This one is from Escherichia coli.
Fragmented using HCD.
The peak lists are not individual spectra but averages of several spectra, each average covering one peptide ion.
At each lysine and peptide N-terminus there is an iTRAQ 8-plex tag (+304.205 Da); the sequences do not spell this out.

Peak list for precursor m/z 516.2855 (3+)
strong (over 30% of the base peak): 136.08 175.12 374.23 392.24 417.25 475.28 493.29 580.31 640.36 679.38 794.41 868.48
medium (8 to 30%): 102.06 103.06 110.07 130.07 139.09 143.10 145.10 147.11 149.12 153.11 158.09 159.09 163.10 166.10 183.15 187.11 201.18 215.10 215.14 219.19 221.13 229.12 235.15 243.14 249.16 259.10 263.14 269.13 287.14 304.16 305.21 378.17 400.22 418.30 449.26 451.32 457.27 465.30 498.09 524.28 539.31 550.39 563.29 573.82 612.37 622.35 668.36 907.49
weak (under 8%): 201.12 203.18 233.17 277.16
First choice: STFLDVYIER
ID confidence: 99%
Modified residues: only the fixed ones; Formula: C64[13C]7H111N16[15N]O21; Explained intensity: 70%; Cleavages seen: 9 of 9; Species: Escherichia coli
Peak identities:
102.06: immonium E
136.08: immonium Y
158.09: y1-NH3
175.12: y1
187.11: internal DV-CO
201.12: internal LD-CO
215.10: internal DV
215.14: internal IE-CO
229.12: internal LD
235.15: internal VY-CO
243.14: internal IE
249.16: internal YI-CO
263.14: internal VY
277.16: internal YI
287.14: y2-NH3
304.16: y2
305.21: whole tag
378.17: internal DVY
392.24: b1
400.22: y3-NH3
417.25: y3
465.30: a2
475.28: b2-H2O
493.29: b2
563.29: y4-NH3
580.31: y4
612.37: a3
622.35: b3-H2O
640.36: b3
679.38: y5
794.41: y6
868.48: b5
907.49: y7